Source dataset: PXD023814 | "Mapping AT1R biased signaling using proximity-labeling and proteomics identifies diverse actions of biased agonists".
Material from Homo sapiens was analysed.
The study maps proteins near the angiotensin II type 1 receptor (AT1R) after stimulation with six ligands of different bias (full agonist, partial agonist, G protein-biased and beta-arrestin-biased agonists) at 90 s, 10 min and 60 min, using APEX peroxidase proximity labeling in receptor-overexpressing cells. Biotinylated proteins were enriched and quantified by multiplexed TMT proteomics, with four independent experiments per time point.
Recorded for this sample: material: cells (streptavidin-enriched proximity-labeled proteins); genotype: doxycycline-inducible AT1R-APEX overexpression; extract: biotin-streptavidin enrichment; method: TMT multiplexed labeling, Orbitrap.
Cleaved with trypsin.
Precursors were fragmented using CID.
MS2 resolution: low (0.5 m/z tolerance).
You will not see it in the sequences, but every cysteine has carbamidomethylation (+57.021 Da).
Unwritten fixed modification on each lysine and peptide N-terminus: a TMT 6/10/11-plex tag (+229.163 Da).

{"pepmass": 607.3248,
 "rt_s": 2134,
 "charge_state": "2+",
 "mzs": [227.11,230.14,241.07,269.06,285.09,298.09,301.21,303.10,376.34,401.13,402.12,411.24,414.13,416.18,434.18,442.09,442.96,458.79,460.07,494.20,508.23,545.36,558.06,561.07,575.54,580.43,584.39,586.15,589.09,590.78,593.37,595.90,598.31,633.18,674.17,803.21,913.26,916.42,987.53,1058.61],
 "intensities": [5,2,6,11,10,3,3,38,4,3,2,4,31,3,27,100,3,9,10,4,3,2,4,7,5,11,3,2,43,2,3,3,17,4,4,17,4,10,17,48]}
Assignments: b8 (1058.61), parent-H2O(2+) (598.31), b7 (987.53), b5 (803.21), b6 (916.42), y2 (227.11), b4 (674.17), y8 (913.26), y4 (411.24), b1 (301.21), y3 (298.09), b3 (545.36)
Sequence: APFEEIAAH
Confidence: almost certain, 99%
Calculated mass: 1212.6342 Da; Backbone bonds with an ion: 7 of 8; Protein match: Protein EFR3 homolog B (EFR3B, Q9Y2G0); Residues: 754-762; Protein's organism: Homo sapiens